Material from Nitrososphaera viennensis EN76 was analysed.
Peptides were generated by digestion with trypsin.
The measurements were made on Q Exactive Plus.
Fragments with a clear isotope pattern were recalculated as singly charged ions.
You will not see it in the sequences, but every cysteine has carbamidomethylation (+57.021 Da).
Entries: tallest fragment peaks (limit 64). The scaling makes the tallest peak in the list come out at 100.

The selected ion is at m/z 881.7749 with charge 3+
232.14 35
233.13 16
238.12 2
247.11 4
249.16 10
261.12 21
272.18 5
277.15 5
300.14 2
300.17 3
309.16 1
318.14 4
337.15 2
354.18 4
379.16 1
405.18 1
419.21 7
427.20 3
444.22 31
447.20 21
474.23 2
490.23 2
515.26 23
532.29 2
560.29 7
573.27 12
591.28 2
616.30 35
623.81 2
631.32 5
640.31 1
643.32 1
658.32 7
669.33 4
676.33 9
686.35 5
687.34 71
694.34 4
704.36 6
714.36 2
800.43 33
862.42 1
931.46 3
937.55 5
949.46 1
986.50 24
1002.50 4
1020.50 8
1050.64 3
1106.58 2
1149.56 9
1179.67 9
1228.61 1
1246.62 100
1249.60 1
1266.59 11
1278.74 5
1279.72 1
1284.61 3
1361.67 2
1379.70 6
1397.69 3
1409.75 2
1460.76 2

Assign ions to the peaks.
232.14: y(2) +GR
444.22: y(4) +PD
515.26: y(5) +A
616.30: y(6) +T
687.34: y(7) +A
800.43: y(8) +I
986.50: y(9) +W
1149.56: y(10) +Y
1246.62: y(11) +P
623.81: y(11) 2+
1460.76: y(13) +TL
277.15: b(2) +IY
694.34: b(7)
862.42: b(9) +PA
949.46: b(10) +S
1020.50: b(11) +A
1284.61: b(13) +YT
1397.69: b(14) +L
427.20: y(4)-NH3
669.33: y(7)-H2O
1228.61: y(11)-H2O
474.23: b(5)-H2O
676.33: b(7)-H2O
931.46: b(10)-H2O
1002.50: b(11)-H2O
1266.59: b(13)-H2O
1379.70: b(14)-H2O
249.16: a(2)
233.13: int. PY-CO
261.12: int. PY
272.18: int. WI-CO
300.17: int. WI
379.16: int. YGGT
447.20: int. PYW
490.23: int. PASAY
560.29: int. LPYW
591.28: int. PASAYT
631.32: int. PYWIA

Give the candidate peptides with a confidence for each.
IYGGTTTPASAYTLPYWIATAPDGR (99%)

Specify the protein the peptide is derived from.
Putative streptogramin lyase (NVIE_003330, A0A060HCR5), residues 337 to 361.

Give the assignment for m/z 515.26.
m/z 515.26 corresponds to y(5), i.e. the last 5 residues (APDGR), charge 1+.